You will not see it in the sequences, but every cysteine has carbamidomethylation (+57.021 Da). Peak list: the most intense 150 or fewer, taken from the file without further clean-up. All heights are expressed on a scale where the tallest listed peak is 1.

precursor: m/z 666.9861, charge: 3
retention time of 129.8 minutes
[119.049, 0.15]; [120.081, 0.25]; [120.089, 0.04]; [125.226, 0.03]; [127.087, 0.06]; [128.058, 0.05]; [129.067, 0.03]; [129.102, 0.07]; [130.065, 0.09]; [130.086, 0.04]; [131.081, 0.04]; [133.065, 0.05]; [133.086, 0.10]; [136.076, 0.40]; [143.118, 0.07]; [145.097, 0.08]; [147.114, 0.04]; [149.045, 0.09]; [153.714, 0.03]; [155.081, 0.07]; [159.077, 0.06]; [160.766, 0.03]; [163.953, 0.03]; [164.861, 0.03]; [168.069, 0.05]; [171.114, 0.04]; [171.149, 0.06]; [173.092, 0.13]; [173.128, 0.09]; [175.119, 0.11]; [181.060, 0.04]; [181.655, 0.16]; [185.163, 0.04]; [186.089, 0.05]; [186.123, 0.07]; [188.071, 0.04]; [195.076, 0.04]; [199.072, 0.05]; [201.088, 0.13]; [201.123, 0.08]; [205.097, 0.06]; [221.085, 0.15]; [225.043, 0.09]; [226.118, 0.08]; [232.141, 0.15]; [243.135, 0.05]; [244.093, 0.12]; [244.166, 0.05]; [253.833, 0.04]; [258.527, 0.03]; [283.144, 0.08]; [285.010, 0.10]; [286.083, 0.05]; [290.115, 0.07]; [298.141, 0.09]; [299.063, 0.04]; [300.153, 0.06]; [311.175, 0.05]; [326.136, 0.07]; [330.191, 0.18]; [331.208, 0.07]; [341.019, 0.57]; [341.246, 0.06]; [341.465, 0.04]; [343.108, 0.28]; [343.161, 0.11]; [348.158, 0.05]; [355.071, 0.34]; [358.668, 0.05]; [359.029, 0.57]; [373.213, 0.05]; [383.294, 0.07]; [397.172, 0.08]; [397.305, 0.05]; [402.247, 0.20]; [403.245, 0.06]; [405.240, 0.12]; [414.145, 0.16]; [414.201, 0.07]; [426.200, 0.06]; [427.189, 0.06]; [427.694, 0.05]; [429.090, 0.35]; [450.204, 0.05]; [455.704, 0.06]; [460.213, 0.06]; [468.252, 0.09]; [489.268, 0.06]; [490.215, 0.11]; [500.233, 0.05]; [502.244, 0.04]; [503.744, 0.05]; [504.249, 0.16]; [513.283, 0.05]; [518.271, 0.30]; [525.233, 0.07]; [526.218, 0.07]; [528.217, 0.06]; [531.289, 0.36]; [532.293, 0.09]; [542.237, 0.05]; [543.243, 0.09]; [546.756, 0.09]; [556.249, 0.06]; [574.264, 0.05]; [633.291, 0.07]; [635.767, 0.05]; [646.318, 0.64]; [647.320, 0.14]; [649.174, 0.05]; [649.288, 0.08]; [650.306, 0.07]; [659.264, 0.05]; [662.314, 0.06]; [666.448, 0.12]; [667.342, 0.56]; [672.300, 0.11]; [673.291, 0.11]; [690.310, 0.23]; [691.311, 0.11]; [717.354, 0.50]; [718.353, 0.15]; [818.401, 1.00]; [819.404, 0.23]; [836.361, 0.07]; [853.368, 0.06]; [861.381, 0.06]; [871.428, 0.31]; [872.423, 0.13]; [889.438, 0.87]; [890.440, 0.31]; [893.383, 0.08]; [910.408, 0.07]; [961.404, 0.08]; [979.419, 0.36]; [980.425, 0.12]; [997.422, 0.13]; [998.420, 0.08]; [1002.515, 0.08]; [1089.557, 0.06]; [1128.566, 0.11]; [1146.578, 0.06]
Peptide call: QDVAEFYGSIATADEAVGR [secure, 99%]
Chemical formula: C86H131N23O32 | Share of listed intensity explained: 52% | Bonds covered: 17 of 18 | Taxon: Mycobacterium tuberculosis
Annotated peaks: imm. F at 120.081; imm. Y at 136.076; VA-CO internal at 143.118; AT-CO internal at 145.097; AT-H2O internal at 155.081; VA internal at 171.114; AT internal at 173.092; SI-CO internal at 173.128; y1+ at 175.119; AE internal at 201.088; SI internal at 201.123; y2+ at 232.141; b2+ at 244.093; VAE internal at 300.153; b3-NH3+ at 326.136; y3+ at 331.208; b3+ at 343.161; AEF internal at 348.158; b4-NH3+ at 397.172; y4+ at 402.247; b4+ at 414.201; y5-H2O+ at 513.283; b5-H2O+ at 525.233; b5-NH3+ at 526.218; y5+ at 531.289; y5+ isotope at 532.293; b5+ at 543.243; y6+ at 646.318; y6+ isotope at 647.320; a6+ at 662.314; b6-H2O+ at 672.300; b6-NH3+ at 673.291; b6+ at 690.310; b6+ isotope at 691.311; y7+ at 717.354; y7+ isotope at 718.353; y8+ at 818.401; y8+ isotope at 819.404; b7+ at 853.368; y9-H2O+ at 871.428; y9-H2O+ isotope at 872.423; y9+ at 889.438; y9+ isotope at 890.440; b9-H2O+ at 979.419; b9-H2O+ isotope at 980.425; b9+ at 997.422; b9+ isotope at 998.420; y10+ at 1002.515; y11+ at 1089.557; y12-H2O+ at 1128.566; y12+ at 1146.578

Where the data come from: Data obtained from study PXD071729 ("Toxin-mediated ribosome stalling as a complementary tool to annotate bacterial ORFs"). The sample was obtained from Mycobacterium tuberculosis H37Rv. Proteins were cut into peptides with trypsin. Instrument of acquisition: Orbitrap Eclipse.